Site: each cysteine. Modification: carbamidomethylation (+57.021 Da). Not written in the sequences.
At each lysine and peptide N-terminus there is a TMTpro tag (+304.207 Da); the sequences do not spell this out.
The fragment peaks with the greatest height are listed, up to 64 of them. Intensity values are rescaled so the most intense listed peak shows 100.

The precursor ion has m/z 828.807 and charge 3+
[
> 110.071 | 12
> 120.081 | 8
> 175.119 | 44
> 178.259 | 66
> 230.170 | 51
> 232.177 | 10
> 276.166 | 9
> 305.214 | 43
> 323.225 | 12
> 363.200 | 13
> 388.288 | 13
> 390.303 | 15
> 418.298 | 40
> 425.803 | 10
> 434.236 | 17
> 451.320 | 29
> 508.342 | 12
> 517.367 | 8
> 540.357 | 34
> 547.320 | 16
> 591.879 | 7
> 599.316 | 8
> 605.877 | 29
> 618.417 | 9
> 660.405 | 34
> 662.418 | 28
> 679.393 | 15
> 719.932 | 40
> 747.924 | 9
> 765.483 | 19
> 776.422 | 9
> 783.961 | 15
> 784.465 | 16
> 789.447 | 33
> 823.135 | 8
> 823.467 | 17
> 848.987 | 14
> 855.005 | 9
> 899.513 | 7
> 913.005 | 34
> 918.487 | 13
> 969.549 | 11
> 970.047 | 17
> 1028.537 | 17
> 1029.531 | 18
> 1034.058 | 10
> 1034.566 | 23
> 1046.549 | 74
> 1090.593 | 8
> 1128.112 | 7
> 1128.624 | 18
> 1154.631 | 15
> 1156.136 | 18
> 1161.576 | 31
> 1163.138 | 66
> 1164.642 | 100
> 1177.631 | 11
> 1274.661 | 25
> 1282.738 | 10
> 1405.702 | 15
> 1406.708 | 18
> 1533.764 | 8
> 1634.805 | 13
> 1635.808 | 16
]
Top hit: LKTQMLDQEELLASTR, 0.99
Modified residues: only the fixed ones | Theoretical neutral mass: 2483.3915 Da | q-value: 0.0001 | Source protein: Kinesin-1 heavy chain (Kif5b, Q61768) | Neutral mass: 2483.399 Da | Order not fixed by the main ion series: none
Peak annotations:
175.119  y1
276.166  y2
305.214  tag ion
363.200  y3
390.303  a1
418.298  b1
425.803  b2^2+
434.236  y4
540.357  b4^2+
547.320  y5
605.877  b5^2+
660.405  y6
662.418  b6^2+
719.932  b7^2+
783.961  b8^2+
784.465  b8^2+ M+1
789.447  y7
823.135  precursor-17^3+
823.467  precursor-17^3+ M+1
913.005  b10^2+
918.487  y8
969.549  b11^2+
970.047  b11^2+ M+1
1028.537  y9-18
1029.531  y9-17
1034.058  y15^2+
1034.566  y15^2+ M+1
1046.549  y9
1161.576  y10
1274.661  y11
1405.702  y12
1406.708  y12 M+1
1533.764  y13
1634.805  y14
1635.808  y14 M+1

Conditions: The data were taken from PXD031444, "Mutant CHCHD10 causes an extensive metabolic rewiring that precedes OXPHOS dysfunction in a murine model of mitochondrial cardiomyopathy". Species sampled: Mus musculus. Recorded for this sample: material: heart. Cleaved with trypsin. The spectra come from Orbitrap Fusion Lumos, and fragmentation was by HCD.